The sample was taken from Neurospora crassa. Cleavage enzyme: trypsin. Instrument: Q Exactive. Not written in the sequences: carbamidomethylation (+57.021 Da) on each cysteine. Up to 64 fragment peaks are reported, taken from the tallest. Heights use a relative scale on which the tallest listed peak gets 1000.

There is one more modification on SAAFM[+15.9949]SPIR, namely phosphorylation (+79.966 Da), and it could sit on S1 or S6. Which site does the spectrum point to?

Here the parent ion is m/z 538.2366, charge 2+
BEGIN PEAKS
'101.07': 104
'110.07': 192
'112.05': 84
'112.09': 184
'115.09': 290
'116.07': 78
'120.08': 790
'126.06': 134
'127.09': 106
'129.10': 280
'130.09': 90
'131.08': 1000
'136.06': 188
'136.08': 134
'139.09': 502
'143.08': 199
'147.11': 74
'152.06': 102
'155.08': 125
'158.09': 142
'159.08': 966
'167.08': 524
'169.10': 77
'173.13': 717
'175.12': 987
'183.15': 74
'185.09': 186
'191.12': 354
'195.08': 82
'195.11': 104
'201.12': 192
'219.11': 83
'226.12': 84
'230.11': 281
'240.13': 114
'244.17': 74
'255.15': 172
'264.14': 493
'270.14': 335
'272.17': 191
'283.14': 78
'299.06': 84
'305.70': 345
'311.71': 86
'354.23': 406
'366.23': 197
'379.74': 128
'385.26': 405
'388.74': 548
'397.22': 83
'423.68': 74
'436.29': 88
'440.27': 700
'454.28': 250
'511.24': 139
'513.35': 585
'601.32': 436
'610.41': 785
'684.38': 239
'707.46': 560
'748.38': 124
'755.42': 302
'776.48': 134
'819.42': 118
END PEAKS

S6 accounts for b_2 at 159.08, b_3 at 230.11 and y_6(2+) at 423.68, which S1 cannot do. So it is S6: SAAFM[+15.9949]S[+79.9663]PIR.

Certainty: high
Labelled peaks:
* 131.08 = a_2
* 175.12 = y_1
* 159.08 = b_2
* 120.08 = imm(F)
* 601.32 = y_5-98
* 385.26 = y_3
* 230.11 = b_3
* 454.28 = y_4-98
* 112.09 = imm(R-17)
* 158.09 = y_1-17
* 748.38 = y_6-98
* 819.42 = y_7-98
* 423.68 = y_6(2+)